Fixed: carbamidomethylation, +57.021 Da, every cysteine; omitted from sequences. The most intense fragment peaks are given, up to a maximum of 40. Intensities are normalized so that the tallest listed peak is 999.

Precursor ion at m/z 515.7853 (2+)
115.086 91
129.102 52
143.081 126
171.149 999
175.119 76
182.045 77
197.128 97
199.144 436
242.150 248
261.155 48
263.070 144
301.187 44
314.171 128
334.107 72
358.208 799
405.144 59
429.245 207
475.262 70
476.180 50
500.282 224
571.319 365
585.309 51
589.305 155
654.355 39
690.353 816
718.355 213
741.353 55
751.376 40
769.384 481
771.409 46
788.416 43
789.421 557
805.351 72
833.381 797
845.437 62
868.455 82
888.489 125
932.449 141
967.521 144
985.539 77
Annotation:
* 175.12 = y1
* 475.26 = y4
* 589.31 = y5
* 690.35 = y6
* 789.42 = y7
* 888.49 = y8
* 143.08 = b2
* 242.15 = b3
* 771.41 = y7-18
* 115.09 = a2
Likeliest peptide: AAVVTNAQTR
Reliability: 99%
Mods: none
Monoisotopic mass: 1029.5567 Da
Error: -0.6 ppm
Matched intensity: 27%
Stretches of unproven order: A7-T9

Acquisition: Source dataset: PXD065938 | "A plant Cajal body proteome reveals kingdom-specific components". The sample was sourced from Nicotiana benthamiana. The sample: material: leaf nuclear fractions and isolated Cajal bodies; extract: fluorescence-activated sorted nuclei and particles, crosslink reversed; method: label-free, Orbitrap Exploris 480, top20 HCD; pooled peak list. The digest was prepared with trypsin. The software merged each recognised isotope cluster into one peak at charge 1.